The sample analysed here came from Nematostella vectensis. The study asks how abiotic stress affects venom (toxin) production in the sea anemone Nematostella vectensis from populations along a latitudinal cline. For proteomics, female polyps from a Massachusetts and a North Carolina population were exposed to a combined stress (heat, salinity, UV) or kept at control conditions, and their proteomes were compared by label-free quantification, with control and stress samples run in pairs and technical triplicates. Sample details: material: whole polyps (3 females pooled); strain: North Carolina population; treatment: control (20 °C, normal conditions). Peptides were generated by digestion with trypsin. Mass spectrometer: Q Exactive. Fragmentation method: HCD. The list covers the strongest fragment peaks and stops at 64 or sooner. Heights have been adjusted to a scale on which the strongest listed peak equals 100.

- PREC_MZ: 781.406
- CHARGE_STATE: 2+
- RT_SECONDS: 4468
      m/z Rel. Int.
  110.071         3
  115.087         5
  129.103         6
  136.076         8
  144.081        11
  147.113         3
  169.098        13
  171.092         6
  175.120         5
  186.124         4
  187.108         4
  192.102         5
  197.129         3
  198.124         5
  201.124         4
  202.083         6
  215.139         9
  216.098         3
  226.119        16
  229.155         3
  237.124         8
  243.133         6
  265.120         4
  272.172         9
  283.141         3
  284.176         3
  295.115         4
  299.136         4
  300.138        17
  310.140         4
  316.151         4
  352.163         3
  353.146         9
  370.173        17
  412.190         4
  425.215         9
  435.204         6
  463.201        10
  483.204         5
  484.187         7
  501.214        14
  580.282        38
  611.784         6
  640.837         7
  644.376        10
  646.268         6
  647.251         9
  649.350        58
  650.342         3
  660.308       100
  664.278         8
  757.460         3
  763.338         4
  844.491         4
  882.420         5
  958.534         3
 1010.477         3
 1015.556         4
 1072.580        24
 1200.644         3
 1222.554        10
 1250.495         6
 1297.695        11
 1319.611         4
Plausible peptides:
#1 YTPQGGNSITASLPR 0.99
Modifications: none; Chemical formula: C67H108N20O23; Matched intensity: 27%; Bond coverage: 10 of 14; Protein's organism: Nematostella vectensis; Measured neutral mass: 1560.797 Da; Stretches of unproven order: Y1-T2, T10-L13
Assigned peaks:
y13²⁺ 649.350
y11 1072.580
y13 1297.695
y6 644.376
y2 272.172
imm(Y) 136.076
a2 237.124
y13-NH3²⁺ 640.837
y1 175.120
b2 265.120
y10 1015.556
y8 844.491
y12 1200.644
internal PQG 283.141
y9 958.534
y7 757.460
Likely interfering peptide: ELPPDQAEYC(cam)IAR, 2+, precursor 781.37. Ions: b2 243.133, y7 882.420, y8 1010.477, y10 1222.554, y11 1319.611